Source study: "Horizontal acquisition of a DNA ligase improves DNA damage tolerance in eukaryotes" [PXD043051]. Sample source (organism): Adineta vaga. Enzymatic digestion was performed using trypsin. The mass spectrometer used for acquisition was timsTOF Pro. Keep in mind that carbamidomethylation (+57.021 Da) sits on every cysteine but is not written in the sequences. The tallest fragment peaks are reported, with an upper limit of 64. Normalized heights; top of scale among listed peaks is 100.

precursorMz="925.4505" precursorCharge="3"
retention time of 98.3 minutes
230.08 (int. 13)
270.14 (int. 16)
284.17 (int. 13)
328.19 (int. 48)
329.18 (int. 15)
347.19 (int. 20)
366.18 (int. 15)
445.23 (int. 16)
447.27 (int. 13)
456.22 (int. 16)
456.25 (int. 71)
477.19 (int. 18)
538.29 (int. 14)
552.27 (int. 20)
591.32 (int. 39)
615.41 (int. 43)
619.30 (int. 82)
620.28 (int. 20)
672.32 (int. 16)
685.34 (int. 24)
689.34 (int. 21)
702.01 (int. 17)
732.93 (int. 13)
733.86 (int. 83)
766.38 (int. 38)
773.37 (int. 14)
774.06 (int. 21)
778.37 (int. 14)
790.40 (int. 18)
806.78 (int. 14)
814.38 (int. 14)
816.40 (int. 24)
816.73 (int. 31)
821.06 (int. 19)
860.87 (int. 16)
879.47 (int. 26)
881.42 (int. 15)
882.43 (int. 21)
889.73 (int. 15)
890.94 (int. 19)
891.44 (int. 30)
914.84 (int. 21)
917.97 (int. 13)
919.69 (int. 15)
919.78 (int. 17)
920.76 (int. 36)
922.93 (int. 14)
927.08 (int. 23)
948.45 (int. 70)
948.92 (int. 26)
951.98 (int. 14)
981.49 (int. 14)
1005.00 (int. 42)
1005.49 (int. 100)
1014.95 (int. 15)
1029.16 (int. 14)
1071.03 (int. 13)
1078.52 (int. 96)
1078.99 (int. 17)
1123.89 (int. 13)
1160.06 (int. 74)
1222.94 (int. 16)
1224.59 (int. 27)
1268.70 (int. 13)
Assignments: no ion series assigned
Leading candidate: unassigned
Precursor neutral mass: 2773.330 Da